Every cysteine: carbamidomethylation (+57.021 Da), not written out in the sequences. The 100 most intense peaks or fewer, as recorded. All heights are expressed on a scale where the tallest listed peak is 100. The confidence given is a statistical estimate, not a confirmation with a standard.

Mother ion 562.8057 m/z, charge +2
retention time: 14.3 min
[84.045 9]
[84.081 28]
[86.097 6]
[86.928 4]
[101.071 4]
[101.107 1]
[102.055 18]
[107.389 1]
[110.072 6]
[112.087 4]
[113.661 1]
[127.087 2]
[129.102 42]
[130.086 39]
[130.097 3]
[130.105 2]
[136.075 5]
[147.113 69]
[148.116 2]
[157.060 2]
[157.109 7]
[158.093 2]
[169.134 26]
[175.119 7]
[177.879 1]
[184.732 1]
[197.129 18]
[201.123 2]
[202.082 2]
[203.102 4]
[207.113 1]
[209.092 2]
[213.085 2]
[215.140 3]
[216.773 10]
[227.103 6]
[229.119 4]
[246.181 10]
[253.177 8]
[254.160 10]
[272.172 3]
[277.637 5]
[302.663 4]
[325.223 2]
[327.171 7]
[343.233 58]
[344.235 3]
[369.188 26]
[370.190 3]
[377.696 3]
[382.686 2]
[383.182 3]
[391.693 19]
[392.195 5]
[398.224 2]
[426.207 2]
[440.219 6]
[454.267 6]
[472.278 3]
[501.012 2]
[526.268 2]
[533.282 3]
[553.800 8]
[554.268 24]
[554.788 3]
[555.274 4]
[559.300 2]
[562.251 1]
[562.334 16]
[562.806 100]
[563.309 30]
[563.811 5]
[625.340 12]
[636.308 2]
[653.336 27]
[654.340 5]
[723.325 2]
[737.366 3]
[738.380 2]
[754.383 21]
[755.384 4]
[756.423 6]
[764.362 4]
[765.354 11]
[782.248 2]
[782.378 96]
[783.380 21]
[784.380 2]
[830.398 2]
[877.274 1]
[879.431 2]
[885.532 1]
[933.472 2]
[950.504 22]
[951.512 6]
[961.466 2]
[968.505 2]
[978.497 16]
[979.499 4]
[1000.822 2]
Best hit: RPDGQVEPVK (almost certain)
Mods: none
Elemental formula: C48H81N15O16
Calculated monoisotopic mass: 1123.5986 Da
Precursor mass error: -1.5 ppm
Cleavages seen: 9 of 9
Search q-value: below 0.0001
Organism: Echinococcus multilocularis
Identified fragments:
84.045: imm. E-H2O
84.081: imm. K-NH3
101.071: imm. Q
101.107: imm. K
102.055: imm. E
112.087: imm. R-NH3
129.102: y1-H2O
130.086: y1-NH3
130.105: y1-H2O isotope
147.113: y1
148.116: y1 isotope
169.134: int PV-CO
197.129: int PV
201.123: int VE-CO
209.092: int EP-H2O
213.085: int PD
227.103: int EP
229.119: int VE
246.181: y2
254.160: b2
277.637: b5++
325.223: y3-H2O
327.171: b6++
343.233: y3
344.235: y3 isotope
369.188: b3
370.190: b3 isotope
382.686: b7-H2O++
383.182: b7-NH3++
391.693: b7++
392.195: b7++ isotope
426.207: b4
440.219: b8++
454.267: y4-H2O
472.278: y4
526.268: a5
553.800: p-H2O++
554.268: b5
555.274: b5 isotope
562.806: p++
563.309: p++ isotope
563.811: p++ 2nd isotope
625.340: a6
636.308: b6-NH3
653.336: b6
654.340: b6 isotope
754.383: a7
755.384: a7 isotope
756.423: y7
764.362: b7-H2O
765.354: b7-NH3
782.378: b7
783.380: b7 isotope
784.380: b7 2nd isotope
879.431: b8
950.504: a9
951.512: a9 isotope
961.466: b9-NH3
968.505: y9
978.497: b9
979.499: b9 isotope

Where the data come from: The sample was prepared from Echinococcus multilocularis. The sample: material: metacestode vesicle tissue; method: nanoLC C18, Q Exactive, data-dependent label-free. The enzyme used for digestion was trypsin. The spectra were recorded with HCD fragmentation.